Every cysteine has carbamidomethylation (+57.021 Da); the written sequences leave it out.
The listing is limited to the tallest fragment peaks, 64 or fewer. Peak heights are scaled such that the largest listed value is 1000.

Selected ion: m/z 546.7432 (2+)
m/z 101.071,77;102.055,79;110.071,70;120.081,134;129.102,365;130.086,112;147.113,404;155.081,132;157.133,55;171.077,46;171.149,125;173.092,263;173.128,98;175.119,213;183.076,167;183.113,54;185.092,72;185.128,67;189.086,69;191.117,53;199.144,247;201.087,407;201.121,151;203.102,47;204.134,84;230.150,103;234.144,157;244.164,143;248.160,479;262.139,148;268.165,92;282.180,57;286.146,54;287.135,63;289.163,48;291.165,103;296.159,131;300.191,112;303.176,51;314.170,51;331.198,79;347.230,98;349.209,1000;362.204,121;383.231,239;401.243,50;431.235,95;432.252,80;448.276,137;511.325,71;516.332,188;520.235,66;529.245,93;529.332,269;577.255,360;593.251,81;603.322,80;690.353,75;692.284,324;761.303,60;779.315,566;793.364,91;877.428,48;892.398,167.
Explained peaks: 147.11 y1 +K, 262.14 y2 +D, 520.24 y5 +GNS, 577.26 y6 +G, 692.28 y7 +D, 779.32 y8 +S, 892.40 y9 +L, 201.09 b2 +EA, 314.17 b3 +L, 129.10 y1-H2O, 130.09 y1-NH3, 761.30 y8-H2O, 183.08 b2-H2O, 296.16 b3-H2O, 102.06 a1, 173.09 a2
Call: EALSDGGNSDK 0.99
Error: -1.1 ppm; Cleavages seen: 7 of 10; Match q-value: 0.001; Precursor neutral mass: 1091.472 Da; Residues the ladder does not order: E1-A2, G7-S9

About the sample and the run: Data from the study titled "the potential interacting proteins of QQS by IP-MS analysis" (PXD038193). The sample was prepared from Arabidopsis thaliana. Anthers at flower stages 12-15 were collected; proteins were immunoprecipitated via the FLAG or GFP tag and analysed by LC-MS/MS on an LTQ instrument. Recorded for this sample: material: anthers; time: flower stage 12-15; genotype: QQS overexpression (35S:QQS-Flag); extract: anti-FLAG immunoprecipitation. Protein cleavage by trypsin. The spectra come from LTQ, and fragmentation was by HCD.